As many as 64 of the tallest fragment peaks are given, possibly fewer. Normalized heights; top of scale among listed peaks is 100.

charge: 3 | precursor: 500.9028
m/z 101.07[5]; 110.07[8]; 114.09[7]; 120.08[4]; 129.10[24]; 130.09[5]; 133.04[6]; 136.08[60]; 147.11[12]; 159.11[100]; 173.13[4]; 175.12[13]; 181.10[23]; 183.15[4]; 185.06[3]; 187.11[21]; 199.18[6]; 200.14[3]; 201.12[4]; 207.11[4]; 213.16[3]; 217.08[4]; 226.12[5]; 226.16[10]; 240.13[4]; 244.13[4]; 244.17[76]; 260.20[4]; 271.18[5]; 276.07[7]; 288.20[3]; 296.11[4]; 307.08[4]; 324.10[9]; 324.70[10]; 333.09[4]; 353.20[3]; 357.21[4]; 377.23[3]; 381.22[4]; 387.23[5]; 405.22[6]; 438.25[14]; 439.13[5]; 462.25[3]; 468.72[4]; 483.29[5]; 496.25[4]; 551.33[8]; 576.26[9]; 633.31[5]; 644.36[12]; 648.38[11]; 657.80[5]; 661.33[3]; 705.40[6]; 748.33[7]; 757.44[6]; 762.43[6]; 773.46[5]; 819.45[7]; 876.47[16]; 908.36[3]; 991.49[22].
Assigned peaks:
110.07: imm H
129.10: y1-18
130.09: y1-17
133.04: imm C(cam)
136.08: imm Y
147.11: y1
159.11: a2
187.11: b2
226.16: y2-18
244.17: y2
276.07: int. C(+57.02)D
296.11: int. YC(+57.02)-28
324.10: int. YC(+57.02)
324.70: y6^2
333.09: int. C(+57.02)DG
353.20: y7^2
381.22: y3
405.22: int. PLGH
438.25: y4
439.13: int. YC(+57.02)D
496.25: y11^2
551.33: y5
576.26: y12^2
648.38: y6
657.80: y13^2
705.40: y7
762.43: y8
819.45: y9
876.47: y10
991.49: y11
Candidates:
  SVYC(+57.02)DGGGGPLGHPK: high, 99%
Mods: carbamidomethylation on C4
Formula: C64H97N19O21S
Intensity explained: 73%
Bonds covered: 13 of 14
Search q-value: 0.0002
Protein match: NADH dehydrogenase [ubiquinone] iron-sulfur protein 6, mitochondrial (LOC116296604, A0A6P8I700)
Order not fixed by the main ion series: S1-V2

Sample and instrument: Sampled organism(s): Actinia fragacea. Conditions of this sample: extract: SDT buffer protein extract, trypsin digest. Enzyme: trypsin. The measurements used Q Exactive HF as the mass spectrometer and HCD for fragmentation.